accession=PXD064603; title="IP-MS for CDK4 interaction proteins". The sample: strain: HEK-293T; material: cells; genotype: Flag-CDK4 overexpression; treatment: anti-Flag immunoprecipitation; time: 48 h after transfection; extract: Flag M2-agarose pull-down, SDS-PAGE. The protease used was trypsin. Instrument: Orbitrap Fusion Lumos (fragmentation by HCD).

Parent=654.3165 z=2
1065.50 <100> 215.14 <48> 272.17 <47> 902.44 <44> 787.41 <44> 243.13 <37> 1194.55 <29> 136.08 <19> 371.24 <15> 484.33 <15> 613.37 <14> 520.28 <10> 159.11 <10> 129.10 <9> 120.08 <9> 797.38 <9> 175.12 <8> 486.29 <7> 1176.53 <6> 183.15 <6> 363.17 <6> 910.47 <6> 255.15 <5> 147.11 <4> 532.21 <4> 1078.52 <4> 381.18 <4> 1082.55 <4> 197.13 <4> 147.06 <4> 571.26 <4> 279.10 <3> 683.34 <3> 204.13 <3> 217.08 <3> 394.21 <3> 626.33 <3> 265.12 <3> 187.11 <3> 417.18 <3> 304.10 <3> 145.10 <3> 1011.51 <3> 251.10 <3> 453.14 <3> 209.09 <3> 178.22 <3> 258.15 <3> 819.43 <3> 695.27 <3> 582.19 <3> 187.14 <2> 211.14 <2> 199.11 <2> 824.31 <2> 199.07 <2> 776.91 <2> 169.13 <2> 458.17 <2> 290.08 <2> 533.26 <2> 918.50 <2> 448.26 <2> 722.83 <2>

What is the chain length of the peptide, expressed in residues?
Peptide length = 10 residues.

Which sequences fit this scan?
1. IEYDC[Propionamide]ELVPR - fairly high

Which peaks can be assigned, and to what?
y1 175.12
y2 272.17
y3 371.24
y4 484.33
y5 613.37
y6 787.41
y6(2+) 394.21
y7 902.44
y8 1065.50
y8(2+) 533.26
y9 1194.55
b2 243.13
b5 695.27
b6 824.31
y2-17 255.15
y9-18 1176.53
a2 215.14
internal VP-28 169.13
internal VP 197.13
internal YD-28 251.10
internal YD 279.10
internal DC[Propionamide] 290.08
internal C[Propionamide]E 304.10
internal C[Propionamide]EL 417.18
internal YDC[Propionamide] 453.14
internal DC[Propionamide]EL 532.21
internal EYDC[Propionamide] 582.19
imm(Y) 136.08